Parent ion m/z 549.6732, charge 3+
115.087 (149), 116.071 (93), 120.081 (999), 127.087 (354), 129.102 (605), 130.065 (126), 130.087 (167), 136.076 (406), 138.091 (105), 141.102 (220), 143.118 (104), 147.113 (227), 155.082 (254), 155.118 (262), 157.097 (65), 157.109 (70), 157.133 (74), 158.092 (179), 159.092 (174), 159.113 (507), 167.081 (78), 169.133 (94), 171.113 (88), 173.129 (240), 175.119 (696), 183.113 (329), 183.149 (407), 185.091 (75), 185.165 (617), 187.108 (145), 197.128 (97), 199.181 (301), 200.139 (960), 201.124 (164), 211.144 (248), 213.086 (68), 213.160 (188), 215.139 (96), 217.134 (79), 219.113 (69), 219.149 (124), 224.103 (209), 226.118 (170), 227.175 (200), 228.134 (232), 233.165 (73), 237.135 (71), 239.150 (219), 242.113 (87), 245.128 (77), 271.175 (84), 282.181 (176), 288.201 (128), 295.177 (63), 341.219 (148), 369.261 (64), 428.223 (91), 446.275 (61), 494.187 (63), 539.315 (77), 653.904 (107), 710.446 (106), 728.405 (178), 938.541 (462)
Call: NLLLVRPLGPQASIR 99%
Mods: none | Elemental formula: C74H131N23O19 | Calculated monoisotopic mass: 1645.9992 Da | Bonds covered: 7 of 14 | Protein match: UDP-GlcNAc:betaGal beta-1,3-N-acetylglucosaminyltransferase 8 (B3GNT8, Q7Z7M8) | Species: Homo sapiens | Observed mass: 1645.998 Da | Order taken from the database: N1-L2, L4-R6, P7-L8, G9-Q11, A12-S13
Fragment ions:
175.119 y1
288.201 y2
446.275 y4
728.405 y7
938.541 y9
653.904 y12^2+
710.446 y13^2+
228.134 b2
341.219 b3
157.109 y1-18
158.092 y1-17
271.175 y2-17
539.315 y10-17^2+
200.139 a2
369.261 int(LVR)

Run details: Sample organism: Homo sapiens. Experimental condition: material: urinary exosomes. Enzyme used for proteolysis: trypsin. The data were collected using HCD fragmentation.